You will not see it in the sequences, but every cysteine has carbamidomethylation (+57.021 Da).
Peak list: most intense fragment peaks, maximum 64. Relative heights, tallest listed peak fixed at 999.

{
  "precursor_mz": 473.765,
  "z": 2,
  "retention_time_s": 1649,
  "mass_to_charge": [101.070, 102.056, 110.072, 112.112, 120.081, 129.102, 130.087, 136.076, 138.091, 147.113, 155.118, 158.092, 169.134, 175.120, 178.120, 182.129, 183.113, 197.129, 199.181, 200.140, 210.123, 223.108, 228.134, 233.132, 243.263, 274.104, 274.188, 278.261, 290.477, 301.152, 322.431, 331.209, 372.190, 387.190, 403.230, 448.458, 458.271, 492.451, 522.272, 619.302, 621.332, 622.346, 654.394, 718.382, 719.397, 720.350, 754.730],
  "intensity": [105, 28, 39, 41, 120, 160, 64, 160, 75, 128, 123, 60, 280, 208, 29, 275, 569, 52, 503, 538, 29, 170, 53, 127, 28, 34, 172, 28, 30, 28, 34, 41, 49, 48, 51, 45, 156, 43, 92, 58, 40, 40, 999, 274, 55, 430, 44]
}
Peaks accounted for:
mz,ion
102.06,imm E
158.09,y1-NH3
175.12,y1
199.18,a2
274.19,y2
301.15,y5-H2O(2+)
403.23,y3
619.30,y5
720.35,y6
Match: LITTDEVR - high
Modifications: none | Molecular formula: C40H71N11O15 | Monoisotopic mass: 945.5131 Da | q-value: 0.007 | Protein match: Protein-export membrane protein SecF (secF, S6A921) | Location: 152-159

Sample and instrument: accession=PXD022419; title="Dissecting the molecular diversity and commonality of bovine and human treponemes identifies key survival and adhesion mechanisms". Experimental condition: organism: Treponema pedis; material: cell pellet. Proteolysis: trypsin. The measurements were made on Q Exactive.